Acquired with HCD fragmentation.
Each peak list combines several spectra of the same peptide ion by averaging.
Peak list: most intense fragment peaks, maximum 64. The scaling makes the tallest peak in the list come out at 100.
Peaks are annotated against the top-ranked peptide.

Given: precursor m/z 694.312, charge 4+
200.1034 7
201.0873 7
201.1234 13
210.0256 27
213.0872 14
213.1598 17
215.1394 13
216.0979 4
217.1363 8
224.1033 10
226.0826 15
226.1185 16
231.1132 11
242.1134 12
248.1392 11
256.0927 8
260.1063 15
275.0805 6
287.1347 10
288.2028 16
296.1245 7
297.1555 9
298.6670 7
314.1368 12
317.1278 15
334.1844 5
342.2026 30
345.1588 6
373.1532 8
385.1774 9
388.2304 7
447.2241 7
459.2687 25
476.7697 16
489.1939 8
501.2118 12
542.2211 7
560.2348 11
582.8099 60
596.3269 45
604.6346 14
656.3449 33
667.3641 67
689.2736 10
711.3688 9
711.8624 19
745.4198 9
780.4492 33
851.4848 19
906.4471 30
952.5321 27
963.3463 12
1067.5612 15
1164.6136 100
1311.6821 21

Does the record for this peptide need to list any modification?
Yes, carbamidomethylation on C9.

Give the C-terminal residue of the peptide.
Arginine (R).

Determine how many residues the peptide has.
Residues: 26.

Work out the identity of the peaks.
y3 at 388.2304; y4 at 459.2687; y5 at 596.3269; y5^2 at 298.6670; y6 at 667.3641; y6^2 at 334.1844; y7 at 780.4492; y8 at 851.4848; y9 at 952.5321; y9^2 at 476.7697; y10 at 1067.5612; y11 at 1164.6136; y11^2 at 582.8099; y12 at 1311.6821; y12^2 at 656.3449; y17^2 at 906.4471; y17^3 at 604.6346; b3 at 287.1347; b5 at 489.1939; b6 at 560.2348; b7 at 689.2736; b9 at 963.3463; y13-H2O^2 at 711.3688; y13-NH3^2 at 711.8624; b6-H2O at 542.2211; internal AQ at 200.1034; internal AE at 201.0873; internal PD at 213.0872; internal PSG-H2O at 224.1033; internal PSG at 242.1134; internal MQ at 260.1063; internal NC(cam) at 275.0805; internal PDT-H2O at 296.1245; internal PDT at 314.1368; internal GMQ at 317.1278; internal PSGM at 373.1532; internal PDTA at 385.1774; internal PSGMQ at 501.2118

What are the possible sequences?
SAQDSAENC(cam)PSGMQFPDTAIAHANVR (0.99)

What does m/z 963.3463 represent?
m/z 963.3463 represents b9, namely the first 9 residues (SAQDSAENC), charge 1+.

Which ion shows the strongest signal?
You are looking at y11 at m/z 1164.6136, which corresponds to the last 11 residues (PDTAIAHANVR), charge 1+.